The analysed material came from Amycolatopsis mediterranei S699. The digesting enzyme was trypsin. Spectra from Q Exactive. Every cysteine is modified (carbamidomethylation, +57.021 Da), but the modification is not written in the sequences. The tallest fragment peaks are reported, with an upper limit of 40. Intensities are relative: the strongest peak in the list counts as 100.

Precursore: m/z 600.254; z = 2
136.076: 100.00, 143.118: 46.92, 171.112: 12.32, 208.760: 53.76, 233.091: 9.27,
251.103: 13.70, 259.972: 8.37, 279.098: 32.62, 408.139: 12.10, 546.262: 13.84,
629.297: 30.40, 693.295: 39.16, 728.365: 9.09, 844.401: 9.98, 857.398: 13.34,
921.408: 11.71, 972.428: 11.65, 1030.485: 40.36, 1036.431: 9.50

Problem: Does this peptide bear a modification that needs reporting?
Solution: Yes, the peptide has oxidation on M5.

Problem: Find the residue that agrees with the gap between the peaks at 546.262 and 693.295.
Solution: The separation is 147.033, consistent with methionine (M) with oxidation at residue mass 147.035.

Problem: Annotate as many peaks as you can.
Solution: 546.26 is y4+; 693.30 is y5+; 921.41 is y7+; 1036.43 is y8+; 279.10 is b2+; 408.14 is b3+; 629.30 is y5-CH4SO+; 728.37 is y6-CH4SO+; 251.10 is a2+; 136.08 is imm Y

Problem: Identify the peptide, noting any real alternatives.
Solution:
  YDEVM[+15.9949]NEQR, probability 0.99

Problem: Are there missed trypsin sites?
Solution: No missed sites.

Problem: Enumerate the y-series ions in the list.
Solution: y4, y5, y7 and y8.